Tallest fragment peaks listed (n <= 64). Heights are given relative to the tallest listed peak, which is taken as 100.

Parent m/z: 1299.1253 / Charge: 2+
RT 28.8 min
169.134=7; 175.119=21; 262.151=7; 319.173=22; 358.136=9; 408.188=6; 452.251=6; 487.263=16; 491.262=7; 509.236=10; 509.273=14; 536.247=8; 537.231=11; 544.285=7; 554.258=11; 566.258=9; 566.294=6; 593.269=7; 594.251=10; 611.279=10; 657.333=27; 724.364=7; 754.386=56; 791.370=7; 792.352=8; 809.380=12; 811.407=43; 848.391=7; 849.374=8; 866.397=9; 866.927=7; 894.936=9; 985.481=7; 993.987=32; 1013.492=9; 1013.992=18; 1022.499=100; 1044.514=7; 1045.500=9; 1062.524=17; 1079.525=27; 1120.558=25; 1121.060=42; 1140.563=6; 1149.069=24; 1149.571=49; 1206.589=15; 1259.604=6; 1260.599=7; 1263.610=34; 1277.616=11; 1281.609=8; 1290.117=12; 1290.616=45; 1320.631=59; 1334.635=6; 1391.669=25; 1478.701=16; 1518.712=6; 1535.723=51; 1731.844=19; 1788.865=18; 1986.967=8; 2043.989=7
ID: GENGPVGPTGPVGSAGPSGPNGPP[+15.9949]GPAGSR
ID confidence: 0.90
Alternatives: -
PTMs: oxidation on P24
Monoisotopic mass: 2596.2266 Da
Share of listed intensity explained: 93%
Backbone bonds with an ion: 21 of 29
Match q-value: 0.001
Measured neutral mass: 2596.236 Da
Order not shown by the fragments: G1-N3, P5-V6, P8-T9, P11-V12, P17-S18, P20-N21, P26-A27
Annotation:
1022.499: y11
1320.631: y15
754.386: y8
1535.723: y18
1149.571: y27^2+ M+1
1290.616: precursor-NH3^2+
811.407: y9
1121.060: y26^2+ M+1
1263.610: y14
993.987: y23^2+
1079.525: y12
657.333: y7
1391.669: y16
1120.558: y26^2+
1149.069: y27^2+
319.173: y3
175.119: y1
1731.844: y20
1788.865: y21
1013.992: y24-NH3^2+
1062.524: b12
487.263: y5
1478.701: y17
509.273: int(PVGPTG)
1290.117: precursor-H2O^2+
809.380: b9
554.258: b6
537.231: b6-NH3
1277.616: b15
611.279: b7
594.251: b7-NH3
894.936: y21^2+
1013.492: y24-H2O^2+
866.397: b10
358.136: b4
1045.500: b12-NH3
792.352: b9-NH3
536.247: b6-H2O
849.374: b10-NH3
1986.967: y23
544.285: y6
985.481: y23-NH3^2+
593.269: b7-H2O
2043.989: y24
262.151: y2
1260.599: b15-NH3
1044.514: b12-H2O
791.370: b9-H2O
848.391: b10-H2O
452.251: int(PVGPT)
1334.635: b16
1518.712: b18
1259.604: b15-H2O
1140.563: y27-NH3^2+

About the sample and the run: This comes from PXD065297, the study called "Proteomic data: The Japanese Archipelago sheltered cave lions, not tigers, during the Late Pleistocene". Sample details: organism: Panthera tigris; material: bone; setting: modern museum specimen; extract: ammonium bicarbonate extraction, trypsin digestion. Enzyme: trypsin. Instrument used: Orbitrap Exploris 480. Fragmentation used: HCD.